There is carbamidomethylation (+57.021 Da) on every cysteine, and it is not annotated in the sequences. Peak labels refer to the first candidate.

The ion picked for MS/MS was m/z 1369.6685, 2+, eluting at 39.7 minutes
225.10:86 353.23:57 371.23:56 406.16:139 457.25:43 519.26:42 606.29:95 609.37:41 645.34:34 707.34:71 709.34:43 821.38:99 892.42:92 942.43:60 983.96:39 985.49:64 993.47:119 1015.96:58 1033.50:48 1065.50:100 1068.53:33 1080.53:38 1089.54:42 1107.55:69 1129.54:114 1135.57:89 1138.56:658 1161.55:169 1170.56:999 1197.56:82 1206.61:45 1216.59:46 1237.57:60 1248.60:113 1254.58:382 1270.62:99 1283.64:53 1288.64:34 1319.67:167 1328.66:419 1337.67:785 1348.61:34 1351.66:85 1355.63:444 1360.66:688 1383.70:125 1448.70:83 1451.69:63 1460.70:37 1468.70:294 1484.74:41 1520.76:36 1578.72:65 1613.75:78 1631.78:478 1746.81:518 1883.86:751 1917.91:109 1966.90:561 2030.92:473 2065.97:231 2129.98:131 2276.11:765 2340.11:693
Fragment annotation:
519.26 y4
606.29 y5 +S
707.34 y6 +T
821.38 y7 +N
892.42 y8 +A
993.47 y9 +T
1197.56 y11 +GF
1254.58 y12 +G
1355.63 y13 +T
1468.70 y14 +L
1631.78 y15 +Y
1746.81 y16 +D
1883.86 y17 +H
942.43 y17++
2030.92 y18 +M(+15.99)
1015.96 y18++
2129.98 y19 +V
1065.50 y19++
2340.11 y21 +PI
1170.56 y21++
1248.60 y23++ +GV
609.37 b6
1107.55 b10
1270.62 b11 +Y
1383.70 b12 +L
1484.74 b13 +T
1237.57 y12-NH3
1451.69 y14-NH3
1613.75 y15-H2O
1966.90 y18-CH4SO
983.96 y18-CH4SO++
2065.97 y19-CH4SO
2276.11 y21-CH4SO
1138.56 y21-CH4SO++
1161.55 y21-H2O++
1089.54 b10-H2O
1337.67 precursor-CH4SO++
1360.66 precursor-H2O++
457.25 int PIVM(+15.99)
709.34 int PIVM(+15.99)HD
Sequence: ELGVPIVM(+15.99)HDYLTGGFTANTSLSHY - 0.99
Elemental formula: C123H184N30O39S | Calculated monoisotopic mass: 2737.3058 Da | Precursor error: +6.1 ppm | Backbone bonds with an ion: 17 of 24 | Protein: Ribulose bisphosphate carboxylase large chain (rbcL, O03042) | Protein positions: 259-283 | Precursor neutral mass: 2737.322 Da | Termini: one end was not made by the enzyme | Order taken from the database: E1-L2, G3-V4, P5-I6, G15-F16, L22-Y25

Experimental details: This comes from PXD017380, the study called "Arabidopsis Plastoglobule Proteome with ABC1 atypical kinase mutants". The sample was prepared from Arabidopsis thaliana. Sample details: strain: Col-0; time: 2.5 weeks growth; medium: soil, 16 hour photoperiod. The protease used was trypsin. Mass spectrometer used: Q Exactive.